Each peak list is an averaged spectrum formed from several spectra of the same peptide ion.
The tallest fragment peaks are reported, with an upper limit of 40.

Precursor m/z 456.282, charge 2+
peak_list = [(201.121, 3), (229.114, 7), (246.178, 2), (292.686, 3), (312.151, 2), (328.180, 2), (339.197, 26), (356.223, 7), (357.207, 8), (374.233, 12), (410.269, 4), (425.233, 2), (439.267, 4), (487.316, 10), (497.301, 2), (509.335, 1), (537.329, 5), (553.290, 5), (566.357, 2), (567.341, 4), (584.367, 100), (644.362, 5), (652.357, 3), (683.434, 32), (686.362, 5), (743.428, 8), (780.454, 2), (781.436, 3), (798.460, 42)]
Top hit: IDVPIQVK [0.99]
Mods: none
Share of listed intensity explained: 86%
Backbone bonds with an ion: 6 of 7
Order not fixed by the main ion series: V7-K8
Identified fragments:
m/z 584.37: y5+
m/z 798.46: y7+
m/z 683.43: y6+
m/z 339.20: PIQ internal
m/z 374.23: y3+
m/z 487.32: y4+
m/z 357.21: y3-NH3+
m/z 229.11: b2+
m/z 356.22: y3-H2O+
m/z 567.34: y5-NH3+
m/z 292.69: y5++
m/z 201.12: a2+
m/z 781.44: y7-NH3+
m/z 425.23: b4+
m/z 312.15: DVP internal
m/z 780.45: y7-H2O+
m/z 246.18: y2+
m/z 328.18: b3+

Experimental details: Sampled organism(s): Zea mays. Peptides were fragmented with CID.